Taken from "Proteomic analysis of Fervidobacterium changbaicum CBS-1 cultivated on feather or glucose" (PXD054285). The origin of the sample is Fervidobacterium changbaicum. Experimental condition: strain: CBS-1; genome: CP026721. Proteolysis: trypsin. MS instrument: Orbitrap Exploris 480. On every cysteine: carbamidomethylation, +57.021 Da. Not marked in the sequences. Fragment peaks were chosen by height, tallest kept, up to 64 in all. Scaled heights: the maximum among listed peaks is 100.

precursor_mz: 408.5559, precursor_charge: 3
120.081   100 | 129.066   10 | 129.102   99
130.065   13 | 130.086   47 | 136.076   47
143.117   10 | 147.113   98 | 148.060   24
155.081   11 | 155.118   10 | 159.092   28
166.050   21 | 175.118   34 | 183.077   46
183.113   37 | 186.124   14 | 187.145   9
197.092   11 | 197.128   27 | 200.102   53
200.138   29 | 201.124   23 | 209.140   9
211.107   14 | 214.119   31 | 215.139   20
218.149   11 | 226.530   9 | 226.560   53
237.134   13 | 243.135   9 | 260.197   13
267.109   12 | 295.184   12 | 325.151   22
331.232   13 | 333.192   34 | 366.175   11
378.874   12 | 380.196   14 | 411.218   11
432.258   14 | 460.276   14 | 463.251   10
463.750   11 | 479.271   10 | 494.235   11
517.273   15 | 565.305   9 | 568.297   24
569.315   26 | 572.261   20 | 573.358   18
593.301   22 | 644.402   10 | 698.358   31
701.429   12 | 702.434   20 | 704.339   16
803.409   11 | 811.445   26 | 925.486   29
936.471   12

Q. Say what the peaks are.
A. y1 +K at 147.11, y2 +W at 333.19, y3 +V at 432.26, y4 +H at 569.32, y5 +E at 698.36, y6 +L at 811.45, y7 +N at 925.49, y7 2+ at 463.25, b2 +AQ at 200.10, y1-H2O at 129.10, y1-NH3 at 130.09, y9-NH3 2+ at 568.30, b2-NH3 at 183.08, internal EHV at 366.18, internal NLEH at 494.24, imm. W at 159.09, y7 2+ 13C at 463.75

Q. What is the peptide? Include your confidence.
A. AQVNLEHVWK [0.99]

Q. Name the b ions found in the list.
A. b2.

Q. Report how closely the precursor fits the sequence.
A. Using the theoretical m/z of 408.5559, one obtains an error of 0.0 ppm.

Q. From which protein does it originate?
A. Sn-glycerol-3-phosphate ABC transporter ATP-binding protein UgpC (CBS1_00715, A0ABX5QPL4), residues 2 to 11.

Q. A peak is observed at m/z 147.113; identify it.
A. The signal at m/z 147.113 is annotated y1: the last residue (K), charge 1+.